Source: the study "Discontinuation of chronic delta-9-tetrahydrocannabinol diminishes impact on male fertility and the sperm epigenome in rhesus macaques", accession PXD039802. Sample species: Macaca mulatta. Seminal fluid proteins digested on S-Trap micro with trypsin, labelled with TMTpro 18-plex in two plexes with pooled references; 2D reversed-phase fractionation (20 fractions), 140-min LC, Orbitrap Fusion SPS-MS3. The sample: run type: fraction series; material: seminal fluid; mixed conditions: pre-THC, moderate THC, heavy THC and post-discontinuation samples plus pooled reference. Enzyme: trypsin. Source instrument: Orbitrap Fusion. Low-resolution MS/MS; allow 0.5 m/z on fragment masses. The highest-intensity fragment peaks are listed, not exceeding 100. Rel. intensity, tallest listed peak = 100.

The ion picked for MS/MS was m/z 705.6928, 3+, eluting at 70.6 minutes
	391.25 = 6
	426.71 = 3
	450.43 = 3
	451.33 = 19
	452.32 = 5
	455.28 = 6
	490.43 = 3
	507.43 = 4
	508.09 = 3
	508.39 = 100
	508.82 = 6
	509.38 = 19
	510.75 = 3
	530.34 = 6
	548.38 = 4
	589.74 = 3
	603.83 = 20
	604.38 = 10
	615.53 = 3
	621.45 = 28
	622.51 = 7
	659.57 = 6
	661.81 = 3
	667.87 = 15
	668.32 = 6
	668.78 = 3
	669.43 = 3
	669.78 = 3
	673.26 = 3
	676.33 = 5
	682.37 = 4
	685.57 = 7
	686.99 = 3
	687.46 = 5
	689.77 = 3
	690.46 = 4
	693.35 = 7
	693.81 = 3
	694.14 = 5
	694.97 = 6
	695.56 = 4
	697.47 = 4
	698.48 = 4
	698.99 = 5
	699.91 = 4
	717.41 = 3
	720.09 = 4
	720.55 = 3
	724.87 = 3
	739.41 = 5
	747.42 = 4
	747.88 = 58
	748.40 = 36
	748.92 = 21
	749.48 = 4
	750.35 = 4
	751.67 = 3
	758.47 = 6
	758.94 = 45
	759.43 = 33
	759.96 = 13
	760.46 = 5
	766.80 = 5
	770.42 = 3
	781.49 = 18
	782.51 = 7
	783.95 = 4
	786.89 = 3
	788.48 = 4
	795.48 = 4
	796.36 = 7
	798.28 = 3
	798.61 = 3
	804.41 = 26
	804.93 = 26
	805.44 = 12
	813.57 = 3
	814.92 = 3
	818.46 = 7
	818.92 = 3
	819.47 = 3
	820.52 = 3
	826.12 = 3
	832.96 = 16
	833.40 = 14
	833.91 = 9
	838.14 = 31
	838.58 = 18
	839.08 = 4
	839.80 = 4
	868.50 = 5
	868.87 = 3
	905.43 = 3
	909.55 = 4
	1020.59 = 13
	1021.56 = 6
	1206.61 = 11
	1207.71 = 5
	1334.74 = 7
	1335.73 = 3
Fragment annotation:
451.33: y1 +K(+304.21)
508.39: y2 +G
621.45: y3 +L
781.49: y4 +C(+57.02)
909.55: y5 +Q
548.38: y6++ +W
530.34: b2 +(+304.21)-PQ
690.46: b3 +C(+57.02)
818.46: b4 +Q
905.43: b5 +S
1020.59: b6 +D
1206.61: b7 +W
603.83: b7++
1334.74: b8 +Q
667.87: b8++
747.88: b9++ +C(+57.02)
804.41: b10++ +L
832.96: b11++ +G
452.32: y1 13C
622.51: y3 13C
782.51: y4 13C
1021.56: b6 13C
1207.71: b7 13C
1335.73: b8 13C
Sequences that fit:
  (+304.21)-PQC(+57.02)QSDWQC(+57.02)LGK(+304.21): 99%
Chemical formula: C78[13C]14H145N21[15N]4O27S2
Theoretical neutral mass: 2114.0534 Da
Share of listed intensity explained: 42%
Cleavages seen: 10 of 11
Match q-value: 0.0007